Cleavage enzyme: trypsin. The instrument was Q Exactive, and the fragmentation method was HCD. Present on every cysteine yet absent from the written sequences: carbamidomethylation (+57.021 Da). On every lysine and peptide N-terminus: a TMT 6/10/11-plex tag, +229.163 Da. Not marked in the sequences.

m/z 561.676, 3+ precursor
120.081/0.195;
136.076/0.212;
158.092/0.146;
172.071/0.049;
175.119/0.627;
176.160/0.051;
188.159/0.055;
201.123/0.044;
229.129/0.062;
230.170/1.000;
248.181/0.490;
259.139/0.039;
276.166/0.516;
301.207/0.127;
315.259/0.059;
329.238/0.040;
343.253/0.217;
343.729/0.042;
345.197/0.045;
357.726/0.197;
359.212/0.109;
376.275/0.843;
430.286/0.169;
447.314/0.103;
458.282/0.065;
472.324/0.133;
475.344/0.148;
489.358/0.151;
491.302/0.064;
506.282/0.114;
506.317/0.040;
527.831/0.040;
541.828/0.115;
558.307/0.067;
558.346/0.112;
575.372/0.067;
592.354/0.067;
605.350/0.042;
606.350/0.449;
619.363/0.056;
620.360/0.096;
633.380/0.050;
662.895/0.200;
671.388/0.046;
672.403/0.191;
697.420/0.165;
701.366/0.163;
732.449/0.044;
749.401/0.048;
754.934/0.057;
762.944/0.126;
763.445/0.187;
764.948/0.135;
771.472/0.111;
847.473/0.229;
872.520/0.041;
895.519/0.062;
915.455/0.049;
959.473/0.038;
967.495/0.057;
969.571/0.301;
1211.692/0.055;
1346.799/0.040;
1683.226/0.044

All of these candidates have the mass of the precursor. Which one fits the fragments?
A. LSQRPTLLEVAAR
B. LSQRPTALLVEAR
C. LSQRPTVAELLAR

Choice C (LSQRPTVAELLAR).

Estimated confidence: near certain, 99%
Peak annotations: 175.119 = y1+ +R; 472.324 = y4+ +LLA; 672.403 = y6+ +AE; 771.472 = y7+ +V; 872.520 = y8+ +T; 969.571 = y9+ +P; 343.253 = b1+ +L; 430.286 = b2+ +S; 558.346 = b3+ +Q; 357.726 = b4++ +R; 541.828 = b8++; 1211.692 = b9+ +E; 606.350 = b9++; 662.895 = b10++ +L; 158.092 = y1-NH3+; 229.129 = y2-NH3+; 697.420 = b4-NH3+; 895.519 = b6-NH3+; 315.259 = a1+; 230.170 = intact tag